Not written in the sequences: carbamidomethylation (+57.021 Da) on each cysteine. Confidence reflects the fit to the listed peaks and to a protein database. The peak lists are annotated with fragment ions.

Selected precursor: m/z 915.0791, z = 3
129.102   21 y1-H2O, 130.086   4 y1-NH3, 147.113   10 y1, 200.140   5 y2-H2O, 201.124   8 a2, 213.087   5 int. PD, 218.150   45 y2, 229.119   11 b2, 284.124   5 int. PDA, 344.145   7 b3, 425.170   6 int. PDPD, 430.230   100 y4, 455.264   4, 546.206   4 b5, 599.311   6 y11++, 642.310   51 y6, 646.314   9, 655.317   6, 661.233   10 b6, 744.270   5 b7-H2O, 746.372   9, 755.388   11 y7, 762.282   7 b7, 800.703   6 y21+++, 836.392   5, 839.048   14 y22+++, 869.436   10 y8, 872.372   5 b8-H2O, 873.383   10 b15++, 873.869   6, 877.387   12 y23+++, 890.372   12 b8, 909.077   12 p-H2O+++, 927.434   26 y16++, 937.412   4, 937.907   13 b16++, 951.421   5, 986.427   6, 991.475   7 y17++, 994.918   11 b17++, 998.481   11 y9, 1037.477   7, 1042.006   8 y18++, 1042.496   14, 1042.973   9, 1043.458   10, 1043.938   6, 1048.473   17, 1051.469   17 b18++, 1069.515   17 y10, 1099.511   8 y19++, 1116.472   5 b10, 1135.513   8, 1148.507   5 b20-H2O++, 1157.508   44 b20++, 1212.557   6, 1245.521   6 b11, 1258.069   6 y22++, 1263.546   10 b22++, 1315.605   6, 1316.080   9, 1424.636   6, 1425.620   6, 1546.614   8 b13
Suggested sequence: IDDSDDTKPEEWDKAENIPDPDAK - confident, 99%
Modifications: none
Calculated monoisotopic mass: 2742.2144 Da
Mass error: +0.4 ppm
Intensity explained: 79%
Measured neutral mass: 2742.215 Da
Order taken from the database: S4-D5, P9-E10, W12-D13, P19-D20, P21-D22
Probable co-eluting peptide: TNHIGHTGYLNTVTVSPDGSLCASGGK [z=3] - y9 (836.39), y10 (951.42), y11 (1048.47), y12 (1135.51)

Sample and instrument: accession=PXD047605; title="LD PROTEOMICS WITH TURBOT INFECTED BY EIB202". Sampled organism(s): Scophthalmus maximus. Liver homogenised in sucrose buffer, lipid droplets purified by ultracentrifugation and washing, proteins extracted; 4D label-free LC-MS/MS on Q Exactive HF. Conditions of this sample: material: liver lipid droplets; time: 48 hours post-injection; treatment: PBS injection (control). Protease used: trypsin. The instrument was Q Exactive HF, and the fragmentation method was HCD.